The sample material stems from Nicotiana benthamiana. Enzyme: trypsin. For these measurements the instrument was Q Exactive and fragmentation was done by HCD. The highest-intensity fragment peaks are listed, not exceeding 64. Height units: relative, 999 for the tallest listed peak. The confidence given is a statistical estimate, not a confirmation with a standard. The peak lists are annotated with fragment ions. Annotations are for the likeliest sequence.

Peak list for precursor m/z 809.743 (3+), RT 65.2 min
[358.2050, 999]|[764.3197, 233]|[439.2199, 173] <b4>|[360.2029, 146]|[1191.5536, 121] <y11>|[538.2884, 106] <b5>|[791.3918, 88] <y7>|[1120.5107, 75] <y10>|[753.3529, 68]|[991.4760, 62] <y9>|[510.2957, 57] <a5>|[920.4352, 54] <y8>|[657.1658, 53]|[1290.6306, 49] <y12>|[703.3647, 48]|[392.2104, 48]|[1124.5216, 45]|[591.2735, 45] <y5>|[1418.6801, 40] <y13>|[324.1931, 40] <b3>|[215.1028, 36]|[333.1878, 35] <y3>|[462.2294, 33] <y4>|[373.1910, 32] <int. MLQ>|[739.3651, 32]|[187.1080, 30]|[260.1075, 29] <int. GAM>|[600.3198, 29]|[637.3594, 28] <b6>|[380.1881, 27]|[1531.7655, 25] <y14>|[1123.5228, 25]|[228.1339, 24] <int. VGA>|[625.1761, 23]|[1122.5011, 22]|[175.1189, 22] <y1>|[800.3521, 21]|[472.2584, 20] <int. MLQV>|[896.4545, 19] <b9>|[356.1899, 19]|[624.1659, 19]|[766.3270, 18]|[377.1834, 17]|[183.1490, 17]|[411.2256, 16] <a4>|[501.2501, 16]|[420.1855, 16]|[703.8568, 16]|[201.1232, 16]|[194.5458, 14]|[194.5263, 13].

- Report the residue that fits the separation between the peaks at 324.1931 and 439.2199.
  Peak-to-peak difference 115.0268; matches aspartate (D), residue mass 115.0269.

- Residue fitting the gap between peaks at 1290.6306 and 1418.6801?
  The interval measures 128.0495 and matches glutamine (Q), residue mass 128.0586.

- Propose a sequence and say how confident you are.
  - (-17.03)-QLVDVVGAMLQVAEAESLEEGTR (99%)

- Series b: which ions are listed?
  b3, b4, b5, b6 and b9.

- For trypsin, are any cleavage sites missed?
  Missed cleavages: none.

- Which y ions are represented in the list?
  y1, y3, y4, y5, y7, y8, y9, y10, y11, y12, y13 and y14.